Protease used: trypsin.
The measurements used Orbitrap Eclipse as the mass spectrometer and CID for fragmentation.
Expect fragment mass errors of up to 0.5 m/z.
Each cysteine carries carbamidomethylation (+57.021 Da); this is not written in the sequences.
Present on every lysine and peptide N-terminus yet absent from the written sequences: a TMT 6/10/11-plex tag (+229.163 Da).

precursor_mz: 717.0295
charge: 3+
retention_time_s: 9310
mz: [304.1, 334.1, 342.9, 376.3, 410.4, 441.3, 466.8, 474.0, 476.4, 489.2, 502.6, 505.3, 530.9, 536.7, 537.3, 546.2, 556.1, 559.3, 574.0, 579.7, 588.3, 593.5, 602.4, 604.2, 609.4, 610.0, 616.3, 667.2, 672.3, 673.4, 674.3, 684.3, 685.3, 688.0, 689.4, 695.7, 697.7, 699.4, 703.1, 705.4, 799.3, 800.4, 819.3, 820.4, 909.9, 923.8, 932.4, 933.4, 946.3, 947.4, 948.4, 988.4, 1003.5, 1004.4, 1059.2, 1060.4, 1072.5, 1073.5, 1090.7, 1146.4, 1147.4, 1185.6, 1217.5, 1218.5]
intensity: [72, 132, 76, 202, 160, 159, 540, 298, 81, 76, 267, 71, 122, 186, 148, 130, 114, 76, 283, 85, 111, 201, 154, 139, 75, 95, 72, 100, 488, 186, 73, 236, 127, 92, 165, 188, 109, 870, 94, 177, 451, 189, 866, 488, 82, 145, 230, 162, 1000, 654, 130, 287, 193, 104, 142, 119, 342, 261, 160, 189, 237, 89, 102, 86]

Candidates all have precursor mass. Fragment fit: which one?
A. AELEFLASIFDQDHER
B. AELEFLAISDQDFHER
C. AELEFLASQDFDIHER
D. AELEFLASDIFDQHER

A, namely AELEFLASIFDQDHER. b and y ions matched to peaks: 20 for A, 16 for B, 15 for C and 16 for D.

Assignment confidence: very high
Explained peaks: 304.1 -> y2 | 441.3 -> y3 | 556.1 -> y4 | 684.3 -> y5 | 342.9 -> y5^2 | 799.3 -> y6 | 946.3 -> y7 | 1146.4 -> y9 | 1217.5 -> y10 | 609.4 -> y10^2 | 672.3 -> b4 | 819.3 -> b5 | 932.4 -> b6 | 466.8 -> b6^2 | 1003.5 -> b7 | 546.2 -> b8^2 | 602.4 -> b9^2 | 988.4 -> b15^2 | 667.2 -> y5-NH3 | 1072.5 -> b8-H2O | 1185.6 -> b9-H2O | 574.0 -> y14^3 or y9^2 | 673.4 -> b4 M+1 | 685.3 -> y5 M+1 | 800.4 -> y6 M+1 | 820.4 -> b5 M+1 | 933.4 -> b6 M+1 | 947.4 -> y7 M+1 | 1004.4 -> b7 M+1 | 1073.5 -> b8-H2O M+1 | 1218.5 -> y10 M+1